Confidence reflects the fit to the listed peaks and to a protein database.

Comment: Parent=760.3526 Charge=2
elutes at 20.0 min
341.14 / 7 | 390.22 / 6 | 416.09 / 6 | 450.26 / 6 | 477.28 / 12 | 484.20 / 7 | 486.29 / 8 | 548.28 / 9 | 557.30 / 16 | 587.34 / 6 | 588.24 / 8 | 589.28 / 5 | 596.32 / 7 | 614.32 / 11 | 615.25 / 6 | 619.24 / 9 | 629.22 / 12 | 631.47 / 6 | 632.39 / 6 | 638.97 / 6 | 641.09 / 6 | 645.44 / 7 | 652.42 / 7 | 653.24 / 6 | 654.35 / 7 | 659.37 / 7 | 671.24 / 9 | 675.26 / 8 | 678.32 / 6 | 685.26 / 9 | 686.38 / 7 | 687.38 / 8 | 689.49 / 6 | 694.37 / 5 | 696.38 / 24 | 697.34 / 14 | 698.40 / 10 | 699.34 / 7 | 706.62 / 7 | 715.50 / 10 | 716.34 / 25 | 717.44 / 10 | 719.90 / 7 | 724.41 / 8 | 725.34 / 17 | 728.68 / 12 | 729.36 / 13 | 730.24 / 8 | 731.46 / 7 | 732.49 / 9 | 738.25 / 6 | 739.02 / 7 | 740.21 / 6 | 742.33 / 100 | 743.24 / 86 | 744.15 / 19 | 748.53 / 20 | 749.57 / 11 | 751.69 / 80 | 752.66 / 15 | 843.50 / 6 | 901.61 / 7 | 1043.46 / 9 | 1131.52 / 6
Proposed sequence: GTQEQDIEAASSQR
Confidence: 0.99
Chemical formula: C59H98N20O27; Monoisotopic mass: 1518.6910 Da; Matched intensity: 21%; Peptide ends: one end was not made by the enzyme; Residues whose order the peaks leave open: G1-E4, Q5-D6, S12-R14
Peak identities: 390.22 y(3) | 416.09 b(4) | 477.28 y(4) | 548.28 y(5) | 619.24 y(6) | 659.37 b(6) | 748.53 y(7) | 749.57 y(7) 13C | 751.69 prec-H2O++ | 843.50 y(8)-H2O | 1043.46 b(10)

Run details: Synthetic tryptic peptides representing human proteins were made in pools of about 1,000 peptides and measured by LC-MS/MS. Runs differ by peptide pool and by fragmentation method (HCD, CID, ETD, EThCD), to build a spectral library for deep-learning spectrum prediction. The sample: run type: standard; material: synthetic tryptic peptide pool. MS instrument: Orbitrap Fusion ETD | fragmentation: CID. Fragment tolerance: 0.5 m/z. Sample: chemically synthesised peptides.